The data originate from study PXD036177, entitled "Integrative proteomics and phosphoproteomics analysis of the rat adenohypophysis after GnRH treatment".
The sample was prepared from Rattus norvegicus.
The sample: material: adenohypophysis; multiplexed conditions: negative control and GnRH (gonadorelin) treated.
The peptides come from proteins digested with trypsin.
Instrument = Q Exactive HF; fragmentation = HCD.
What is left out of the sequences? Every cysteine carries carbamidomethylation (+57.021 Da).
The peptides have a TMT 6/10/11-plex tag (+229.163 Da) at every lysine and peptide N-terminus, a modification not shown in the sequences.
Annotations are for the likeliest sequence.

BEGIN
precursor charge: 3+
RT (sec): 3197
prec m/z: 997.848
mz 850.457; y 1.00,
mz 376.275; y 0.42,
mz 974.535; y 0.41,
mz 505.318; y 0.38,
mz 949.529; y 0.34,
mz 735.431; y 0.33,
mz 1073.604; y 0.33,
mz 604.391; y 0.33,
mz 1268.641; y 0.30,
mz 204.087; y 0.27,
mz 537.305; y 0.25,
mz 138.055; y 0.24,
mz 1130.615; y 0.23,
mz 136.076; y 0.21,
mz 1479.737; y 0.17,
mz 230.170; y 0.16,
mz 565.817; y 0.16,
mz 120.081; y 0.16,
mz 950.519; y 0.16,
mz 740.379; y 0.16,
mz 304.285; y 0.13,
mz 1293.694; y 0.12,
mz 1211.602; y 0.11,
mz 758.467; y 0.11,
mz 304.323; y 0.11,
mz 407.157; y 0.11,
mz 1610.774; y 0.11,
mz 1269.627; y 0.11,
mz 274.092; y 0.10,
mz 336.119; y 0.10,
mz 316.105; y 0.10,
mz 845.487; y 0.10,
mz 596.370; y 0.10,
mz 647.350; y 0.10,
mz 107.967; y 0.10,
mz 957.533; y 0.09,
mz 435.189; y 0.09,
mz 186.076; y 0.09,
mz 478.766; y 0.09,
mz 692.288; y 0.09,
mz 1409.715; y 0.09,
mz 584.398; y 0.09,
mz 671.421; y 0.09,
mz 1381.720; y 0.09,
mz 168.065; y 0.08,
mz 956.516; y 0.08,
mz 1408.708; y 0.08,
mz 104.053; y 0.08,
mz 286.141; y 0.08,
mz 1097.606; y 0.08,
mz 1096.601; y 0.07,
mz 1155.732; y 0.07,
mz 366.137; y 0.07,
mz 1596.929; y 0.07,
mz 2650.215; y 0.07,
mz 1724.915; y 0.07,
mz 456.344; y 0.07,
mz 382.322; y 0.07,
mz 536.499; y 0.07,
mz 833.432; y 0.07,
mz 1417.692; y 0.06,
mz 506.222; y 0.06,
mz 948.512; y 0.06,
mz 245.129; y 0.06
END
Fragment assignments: 376.275: y1; 505.318: y2; 604.391: y3; 735.431: y4; 850.457: y5; 949.529: y6; 1096.601: y7; 1211.602: y8; 1268.641: y9; 1381.720: y10; 456.344: b2; 584.398: b3; 671.421: b4; 758.467: b5; 845.487: b6; 974.535: b7; 1073.604: b8; 1130.615: b9; 1293.694: b10; 1408.708: b11; 1479.737: b12; 1610.774: b13; 833.432: y5-NH3; 956.516: b7-H2O; 286.141: int(EVG); 336.119: int(GYD); 407.157: int(GYDA); 435.189: int(VGYD); 104.053: immonium M; 120.081: immonium F; 136.076: immonium Y; 230.170: intact tag; 1097.606: y7 13C; 1409.715: b11 13C
Candidates, best first:
#1 ILQSSSEVGYDAMLGDFVN[Deamidated]MVEK (prob. 0.99)
Mods: deamidation on N19
Stretches of unproven order: I1-L2